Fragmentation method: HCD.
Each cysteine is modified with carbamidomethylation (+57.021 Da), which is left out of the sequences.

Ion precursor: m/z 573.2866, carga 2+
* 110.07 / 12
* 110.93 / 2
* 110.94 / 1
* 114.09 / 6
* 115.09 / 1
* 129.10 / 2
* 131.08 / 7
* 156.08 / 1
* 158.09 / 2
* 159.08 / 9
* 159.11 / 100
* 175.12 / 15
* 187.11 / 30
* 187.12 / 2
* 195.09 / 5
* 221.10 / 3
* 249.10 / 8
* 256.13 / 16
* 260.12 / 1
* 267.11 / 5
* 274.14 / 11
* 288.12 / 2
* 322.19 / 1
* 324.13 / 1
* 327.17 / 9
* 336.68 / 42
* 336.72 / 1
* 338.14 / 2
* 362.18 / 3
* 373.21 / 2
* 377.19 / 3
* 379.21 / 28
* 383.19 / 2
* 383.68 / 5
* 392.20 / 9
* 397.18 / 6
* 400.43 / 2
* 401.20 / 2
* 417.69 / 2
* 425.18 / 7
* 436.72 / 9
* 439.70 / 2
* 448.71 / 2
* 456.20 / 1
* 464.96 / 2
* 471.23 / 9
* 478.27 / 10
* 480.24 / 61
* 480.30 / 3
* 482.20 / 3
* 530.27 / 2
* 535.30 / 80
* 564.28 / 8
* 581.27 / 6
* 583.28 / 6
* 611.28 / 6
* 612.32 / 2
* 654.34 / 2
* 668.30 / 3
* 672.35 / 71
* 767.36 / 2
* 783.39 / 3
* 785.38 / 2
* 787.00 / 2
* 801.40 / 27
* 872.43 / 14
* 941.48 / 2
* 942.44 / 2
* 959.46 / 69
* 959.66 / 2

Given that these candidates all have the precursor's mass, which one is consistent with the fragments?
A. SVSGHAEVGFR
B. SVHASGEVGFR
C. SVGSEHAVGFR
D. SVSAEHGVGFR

Choice D, SVSAEHGVGFR.

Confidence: 99%
Fragment annotation: 110.07 -> immonium H, 131.08 -> int SA-CO, 158.09 -> y1-NH3, 159.08 -> int SA, 159.11 -> a2, 175.12 -> y1, 187.11 -> b2, 195.09 -> int HG, 249.10 -> int EH-H2O, 256.13 -> b3-H2O, 267.11 -> int EH, 274.14 -> b3, 288.12 -> int SAE, 322.19 -> y2, 324.13 -> int EHG, 327.17 -> b4-H2O, 336.68 -> y6²⁺, 338.14 -> int AEH, 362.18 -> y3-NH3, 379.21 -> y3, 392.20 -> y7-H2O²⁺, 401.20 -> y7²⁺, 425.18 -> int SAEH, 436.72 -> y8²⁺, 456.20 -> b5-H2O, 471.23 -> y9-H2O²⁺, 478.27 -> y4, 480.24 -> y9²⁺, 535.30 -> y5, 564.28 -> precursor-H2O²⁺, 583.28 -> a6, 611.28 -> b6, 668.30 -> b7, 672.35 -> y6, 767.36 -> b8, 783.39 -> y7-H2O, 801.40 -> y7, 872.43 -> y8, 942.44 -> y9-NH3, 959.46 -> y9